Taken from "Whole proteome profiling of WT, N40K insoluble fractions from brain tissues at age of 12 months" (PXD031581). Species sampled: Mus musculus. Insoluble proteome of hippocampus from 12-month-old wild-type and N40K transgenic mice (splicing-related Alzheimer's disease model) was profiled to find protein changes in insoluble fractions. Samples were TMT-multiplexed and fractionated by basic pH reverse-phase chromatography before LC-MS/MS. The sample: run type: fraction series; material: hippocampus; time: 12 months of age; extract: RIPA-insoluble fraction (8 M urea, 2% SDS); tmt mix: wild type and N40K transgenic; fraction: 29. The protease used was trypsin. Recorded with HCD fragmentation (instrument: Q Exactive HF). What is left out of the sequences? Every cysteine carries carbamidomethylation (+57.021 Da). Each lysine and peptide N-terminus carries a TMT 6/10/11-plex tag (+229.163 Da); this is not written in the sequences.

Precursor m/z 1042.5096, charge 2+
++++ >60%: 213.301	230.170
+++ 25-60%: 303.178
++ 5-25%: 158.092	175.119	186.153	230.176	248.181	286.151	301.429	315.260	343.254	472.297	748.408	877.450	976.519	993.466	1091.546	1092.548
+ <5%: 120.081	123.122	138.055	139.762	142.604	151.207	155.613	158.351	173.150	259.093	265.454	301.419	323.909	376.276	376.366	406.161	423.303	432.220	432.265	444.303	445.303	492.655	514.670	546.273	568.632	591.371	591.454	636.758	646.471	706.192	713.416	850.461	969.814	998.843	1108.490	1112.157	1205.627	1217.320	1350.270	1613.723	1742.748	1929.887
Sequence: IEFEEVDITMSEEQR
Reliability: 99%
Mass error: +3.1 ppm
Backbone bonds with an ion: 9 of 14
Protein match: SH3 domain-binding glutamic acid-rich-like protein 2 (Sh3bgrl2, Q8BG73)
Precursor neutral mass: 2083.005 Da
Order not shown by the fragments: F3-E4, I8-E12
Labelled peaks:
- y(1) +R, 175.119
- y(2) +Q, 303.178
- y(3) +E, 432.220
- y(8), 993.466
- y(9) +D, 1108.490
- b(1) +I, 343.254
- b(2) +E, 472.297
- b(4) +FE, 748.408
- b(5) +E, 877.450
- b(6) +V, 976.519
- b(7) +D, 1091.546
- y(1)-17, 158.092
- y(2)-17, 286.151
- a(1), 315.260
- a(2), 444.303
- a(3), 591.371
- internal EFE, 406.161
- immonium F, 120.081
- tag ion, 230.170